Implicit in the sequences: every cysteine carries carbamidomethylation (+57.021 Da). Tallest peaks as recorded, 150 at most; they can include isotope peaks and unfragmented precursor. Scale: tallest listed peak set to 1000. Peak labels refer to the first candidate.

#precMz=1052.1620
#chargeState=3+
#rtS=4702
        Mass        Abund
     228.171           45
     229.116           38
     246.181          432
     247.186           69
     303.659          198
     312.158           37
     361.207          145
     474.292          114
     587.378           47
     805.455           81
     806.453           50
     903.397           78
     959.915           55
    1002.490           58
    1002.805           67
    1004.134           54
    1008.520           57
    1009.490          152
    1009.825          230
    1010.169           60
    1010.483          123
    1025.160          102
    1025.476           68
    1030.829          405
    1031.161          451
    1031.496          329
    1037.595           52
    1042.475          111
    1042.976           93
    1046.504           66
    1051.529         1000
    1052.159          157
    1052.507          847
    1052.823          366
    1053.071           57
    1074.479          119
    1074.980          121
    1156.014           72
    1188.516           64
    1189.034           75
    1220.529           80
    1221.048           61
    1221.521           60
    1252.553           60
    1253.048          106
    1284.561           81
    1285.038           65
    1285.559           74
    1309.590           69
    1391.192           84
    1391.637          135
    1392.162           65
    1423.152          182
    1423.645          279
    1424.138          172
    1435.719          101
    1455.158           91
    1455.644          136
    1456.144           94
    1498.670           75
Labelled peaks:
246.18  y2 +VK
361.21  y3 +D
474.29  y4 +L
587.38  y5 +L
903.40  b14^2
1074.48  b17^2 +LND
1156.01  b18^2 +Y
1220.53  b19^2 +E
1284.56  b20^2 +Q
1455.16  b23^2 +LLD
228.17  y2-18
1030.83  p-64^3
1046.50  p-17^3
1052.16  p^3
247.19  y2 13C
1031.16  p-64^3 13C
1031.50  p-64^3 13C2
1074.98  b17^2 13C
Candidate sequences: {"EREM(+15.99)AEIRDQM(+15.99)QQQLNDYEQLLDVK": "90%"}
PTMs: oxidation on M4 and oxidation on M11; Formula: C130H212N38O49S2; Mass error: -2.1 ppm; Intensity explained: 33%; Bond coverage: 8 of 24; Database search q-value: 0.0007; Species: Homo sapiens

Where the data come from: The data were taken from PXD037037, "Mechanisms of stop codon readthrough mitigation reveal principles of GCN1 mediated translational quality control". The study's record names Caenorhabditis elegans and Homo sapiens. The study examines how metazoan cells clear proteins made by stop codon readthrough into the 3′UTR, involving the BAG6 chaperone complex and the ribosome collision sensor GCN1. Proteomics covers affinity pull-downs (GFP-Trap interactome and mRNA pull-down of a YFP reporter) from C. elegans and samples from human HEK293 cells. Proteolysis: trypsin. Fragmentation: HCD; instrument: Q Exactive HF.